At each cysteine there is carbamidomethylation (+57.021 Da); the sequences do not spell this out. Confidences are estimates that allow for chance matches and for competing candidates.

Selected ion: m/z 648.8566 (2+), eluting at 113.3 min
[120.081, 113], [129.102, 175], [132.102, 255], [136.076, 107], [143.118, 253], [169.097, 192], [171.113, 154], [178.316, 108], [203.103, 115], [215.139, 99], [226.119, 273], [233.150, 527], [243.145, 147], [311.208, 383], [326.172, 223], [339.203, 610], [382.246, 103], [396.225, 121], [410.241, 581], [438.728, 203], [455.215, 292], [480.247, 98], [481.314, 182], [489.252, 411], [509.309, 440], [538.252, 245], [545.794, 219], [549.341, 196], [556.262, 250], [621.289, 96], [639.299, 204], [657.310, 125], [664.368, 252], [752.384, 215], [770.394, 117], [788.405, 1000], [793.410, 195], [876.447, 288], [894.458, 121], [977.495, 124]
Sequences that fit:
  AVPAGLPLN[+0.9840]ETTL | high, 95%
Formula: C58H97N13O20; Error: +1.1 ppm; Cleavages seen: 6 of 12; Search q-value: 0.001; Source protein: Arylsulfatase F (ARSF, P54793); Species: Homo sapiens; Neutral mass: 1295.699 Da
Peaks accounted for:
y1: 132.102
a2: 143.118
b2: 171.113
y2-H2O: 215.139
internal PAG: 226.119
y2: 233.150
a4: 311.208
internal PLN[+0.9840]: 326.172
b4: 339.203
b5: 396.225
internal PLN[+0.9840]E: 455.215
a6: 481.314
b6: 509.309
internal PAGLPL: 549.341
internal PLN[+0.9840]ET: 556.262
internal PLN[+0.9840]ETT: 657.310
y7-H2O: 770.394
y7: 788.405

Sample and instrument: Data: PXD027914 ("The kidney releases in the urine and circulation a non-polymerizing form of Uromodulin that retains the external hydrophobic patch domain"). Species sampled: Homo sapiens. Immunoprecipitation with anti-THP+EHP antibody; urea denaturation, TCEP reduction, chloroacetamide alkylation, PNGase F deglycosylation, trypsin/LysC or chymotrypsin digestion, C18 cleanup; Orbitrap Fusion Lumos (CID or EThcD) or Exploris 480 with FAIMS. Proteolysis: chymotrypsin. These are HCD spectra.